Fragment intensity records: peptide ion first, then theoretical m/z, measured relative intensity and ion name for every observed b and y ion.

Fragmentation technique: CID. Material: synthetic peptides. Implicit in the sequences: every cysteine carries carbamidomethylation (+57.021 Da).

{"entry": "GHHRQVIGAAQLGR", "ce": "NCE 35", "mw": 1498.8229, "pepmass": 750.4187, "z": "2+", "peakList": {"232.140": [4, "y(2)"], "332.147": [5, "b(3)"], "345.224": [5, "y(3)"], "393.235": [1, "y(8)^2"], "414.733": [4, "b(7)^2"], "443.244": [3, "b(8)^2"], "473.283": [7, "y(4)"], "478.762": [12, "b(9)^2"], "488.248": [16, "b(4)"], "506.799": [1, "y(10)^2"], "514.281": [21, "b(10)^2"], "544.320": [13, "y(5)"], "578.310": [36, "b(11)^2"], "584.849": [22, "y(11)^2"], "615.357": [11, "y(6)"], "616.306": [12, "b(5)"], "634.852": [22, "b(12)^2"], "653.379": [57, "y(12)^2"], "663.363": [16, "b(13)^2"], "672.379": [64, "y(7)"], "715.375": [24, "b(6)"], "721.908": [14, "y(13)^2"], "785.463": [48, "y(8)"], "828.459": [38, "b(7)"], "884.531": [42, "y(9)"], "885.480": [20, "b(8)"], "956.517": [20, "b(9)"], "1012.590": [100, "y(10)"], "1027.554": [21, "b(10)"], "1155.613": [19, "b(11)"], "1168.691": [3, "y(11)"], "1268.697": [6, "b(12)"], "1305.750": [1, "y(12)"], "1325.719": [26, "b(13)"]}}

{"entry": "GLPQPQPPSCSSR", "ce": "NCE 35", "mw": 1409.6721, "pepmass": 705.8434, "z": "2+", "peakList": {"262.151": [1, "y(2)"], "268.166": [1, "b(3)"], "347.153": [1, "y(6)^2"], "349.183": [1, "y(3)"], "395.679": [1, "y(7)^2"], "396.224": [3, "b(4)"], "493.277": [1, "b(5)"], "508.235": [7, "y(9)^2"], "509.214": [1, "y(4)"], "572.264": [1, "y(10)^2"], "596.246": [1, "y(5)"], "620.791": [100, "y(11)^2"], "677.333": [1, "y(12)^2"], "693.298": [1, "y(6)"], "718.388": [1, "b(7)"], "790.351": [16, "y(7)"], "815.441": [1, "b(8)"], "902.473": [1, "b(9)"], "918.410": [1, "y(8)"], "1015.463": [30, "y(9)"], "1062.504": [1, "b(10)"], "1143.521": [1, "y(10)"], "1149.536": [1, "b(11)"], "1236.568": [1, "b(12)"], "1240.574": [1, "y(11)"]}}

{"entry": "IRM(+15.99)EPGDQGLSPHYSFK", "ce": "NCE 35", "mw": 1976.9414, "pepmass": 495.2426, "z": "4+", "peakList": {"147.113": [1, "y(1)"], "147.594": [1, "y(2)^2"], "191.110": [1, "y(3)^2"], "209.118": [1, "b(3)^2"], "227.783": [1, "y(5)^3"], "260.134": [2, "y(6)^3"], "270.192": [10, "b(2)"], "273.639": [10, "b(4)^2"], "289.145": [1, "y(7)^3"], "294.181": [1, "y(2)"], "322.165": [38, "b(5)^2"], "341.171": [6, "y(5)^2"], "345.847": [1, "y(9)^3"], "350.676": [24, "b(6)^2"], "381.213": [3, "y(3)"], "388.533": [12, "y(10)^3"], "389.698": [17, "y(6)^2"], "408.189": [80, "b(7)^2"], "417.228": [11, "b(3)"], "426.875": [13, "y(11)^3"], "433.214": [24, "y(7)^2"], "472.219": [70, "b(8)^2"], "478.233": [64, "y(13)^3"], "489.756": [1, "y(8)^2"], "500.729": [1, "b(9)^2"], "518.267": [100, "y(9)^2"], "521.248": [1, "y(14)^3"], "533.252": [1, "b(14)^3"], "544.277": [4, "y(4)"], "546.270": [35, "b(4)"], "557.271": [5, "b(10)^2"], "562.263": [1, "b(15)^3"], "570.259": [4, "y(15)^3"], "582.296": [49, "y(10)^2"], "600.788": [2, "b(11)^2"], "611.286": [2, "b(16)^3"], "622.293": [14, "y(16)^3"], "639.809": [28, "y(11)^2"], "643.323": [23, "b(5)"], "649.314": [1, "b(12)^2"], "668.320": [27, "y(12)^2"], "681.336": [2, "y(5)"], "700.345": [12, "b(6)"], "716.846": [22, "y(13)^2"], "717.843": [4, "b(13)^2"], "778.388": [9, "y(6)"], "781.368": [1, "y(14)^2"], "799.375": [1, "b(14)^2"], "815.372": [8, "b(7)"], "865.420": [6, "y(7)"], "978.504": [1, "y(8)"], "1000.452": [1, "b(9)"], "1035.526": [1, "y(9)"], "1163.584": [1, "y(10)"]}}

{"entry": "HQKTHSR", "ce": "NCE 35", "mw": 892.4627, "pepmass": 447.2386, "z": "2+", "peakList": {"175.119": [12, "y(1)"], "248.137": [11, "b(4)^2"], "262.151": [4, "y(2)"], "266.125": [33, "b(2)"], "378.709": [25, "y(6)^2"], "394.220": [6, "b(3)"], "399.210": [12, "y(3)"], "495.267": [2, "b(4)"], "500.258": [27, "y(4)"], "628.353": [100, "y(5)"], "632.326": [4, "b(5)"], "719.358": [5, "b(6)"], "756.411": [31, "y(6)"]}}

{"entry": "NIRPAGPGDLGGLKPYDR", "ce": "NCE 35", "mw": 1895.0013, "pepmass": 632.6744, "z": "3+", "peakList": {"227.108": [1, "y(3)^2"], "228.134": [3, "b(2)"], "241.148": [1, "b(4)^2"], "275.635": [1, "y(4)^2"], "290.146": [1, "y(2)"], "305.177": [1, "b(6)^2"], "339.682": [2, "y(5)^2"], "382.214": [1, "b(8)^2"], "384.235": [8, "b(3)"], "396.224": [1, "y(6)^2"], "424.735": [3, "y(7)^2"], "439.728": [3, "b(9)^2"], "453.209": [14, "y(3)"], "453.246": [14, "y(8)^2"], "481.288": [1, "b(4)"], "496.270": [5, "b(10)^2"], "509.788": [100, "y(9)^2"], "524.780": [4, "b(11)^2"], "550.262": [66, "y(4)"], "552.325": [6, "b(5)"], "553.291": [12, "b(12)^2"], "567.301": [3, "y(10)^2"], "595.812": [4, "y(11)^2"], "609.347": [12, "b(6)"], "644.338": [3, "y(12)^2"], "672.849": [5, "y(13)^2"], "673.881": [3, "b(14)^2"], "678.357": [19, "y(5)"], "706.399": [1, "b(7)"], "708.367": [1, "y(14)^2"], "722.407": [4, "b(15)^2"], "756.894": [22, "y(15)^2"], "763.421": [3, "b(8)"], "791.441": [5, "y(6)"], "834.944": [5, "y(16)^2"], "848.462": [10, "y(7)"], "861.452": [49, "b(17)^2"], "878.448": [60, "b(9)"], "891.487": [2, "y(17)^2"], "905.484": [24, "y(8)"], "991.532": [8, "b(10)"], "1018.568": [2, "y(9)"], "1048.553": [5, "b(11)"], "1105.575": [7, "b(12)"], "1133.595": [1, "y(10)"], "1190.616": [2, "y(11)"], "1218.659": [15, "b(13)"], "1346.754": [1, "b(14)"], "1415.728": [1, "y(14)"]}}

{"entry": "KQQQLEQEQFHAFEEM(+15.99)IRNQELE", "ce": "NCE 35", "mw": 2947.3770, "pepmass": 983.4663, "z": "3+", "peakList": {"313.685": [1, "b(5)^2"], "385.219": [6, "b(3)"], "390.187": [4, "y(3)"], "442.235": [2, "b(7)^2"], "451.241": [3, "y(7)^2"], "506.757": [5, "b(8)^2"], "513.278": [7, "b(4)"], "518.246": [4, "y(4)"], "589.280": [8, "y(9)^2"], "626.362": [16, "b(5)"], "632.289": [8, "y(5)"], "644.320": [11, "b(10)^2"], "653.801": [5, "y(10)^2"], "712.849": [80, "b(11)^2"], "727.335": [5, "y(11)^2"], "748.368": [75, "b(12)^2"], "755.405": [30, "b(6)"], "762.854": [9, "y(12)^2"], "788.390": [72, "y(6)"], "821.902": [49, "b(13)^2"], "831.383": [46, "y(13)^2"], "883.463": [21, "b(7)"], "886.424": [76, "b(14)^2"], "901.474": [70, "y(7)"], "904.917": [26, "y(14)^2"], "950.945": [100, "b(15)^2"], "968.947": [9, "y(15)^2"], "1012.506": [25, "b(8)"], "1024.463": [37, "b(16)^2"], "1033.468": [14, "y(16)^2"], "1048.509": [35, "y(8)"], "1081.005": [57, "b(17)^2"], "1097.497": [27, "y(17)^2"], "1140.564": [20, "b(9)"], "1159.055": [16, "b(18)^2"], "1162.018": [40, "y(18)^2"], "1177.552": [46, "y(9)"], "1216.077": [12, "b(19)^2"], "1218.560": [39, "y(19)^2"], "1280.106": [9, "b(20)^2"], "1282.590": [18, "y(20)^2"], "1287.633": [43, "b(10)"], "1306.594": [63, "y(10)"], "1344.627": [34, "b(21)^2"], "1346.619": [40, "y(21)^2"], "1410.648": [37, "y(22)^2"], "1424.692": [6, "b(11)"], "1453.663": [45, "y(11)"], "1495.729": [3, "b(12)"], "1524.700": [45, "y(12)"], "1642.797": [2, "b(13)"], "1661.759": [11, "y(13)"], "1808.827": [1, "y(14)"]}}

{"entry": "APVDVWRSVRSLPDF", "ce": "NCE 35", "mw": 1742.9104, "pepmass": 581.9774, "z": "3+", "peakList": {"166.086": [2, "y(1)"], "169.097": [1, "b(2)"], "268.166": [4, "b(3)"], "281.113": [1, "y(2)"], "367.695": [1, "y(6)^2"], "378.166": [9, "y(3)"], "383.193": [3, "b(4)"], "412.724": [2, "b(7)^2"], "417.229": [4, "y(7)^2"], "456.240": [3, "b(8)^2"], "482.261": [3, "b(5)"], "491.250": [53, "y(4)"], "538.796": [5, "y(9)^2"], "583.825": [1, "b(10)^2"], "627.341": [2, "b(11)^2"], "681.370": [15, "y(11)^2"], "683.883": [45, "b(12)^2"], "732.410": [1, "b(13)^2"], "734.383": [3, "y(6)"], "738.883": [59, "y(12)^2"], "788.418": [100, "y(13)^2"], "789.923": [85, "b(14)^2"], "824.441": [5, "b(7)"], "833.452": [1, "y(7)"], "836.944": [22, "y(14)^2"], "911.473": [1, "b(8)"], "920.484": [1, "y(8)"], "1076.585": [1, "y(9)"]}}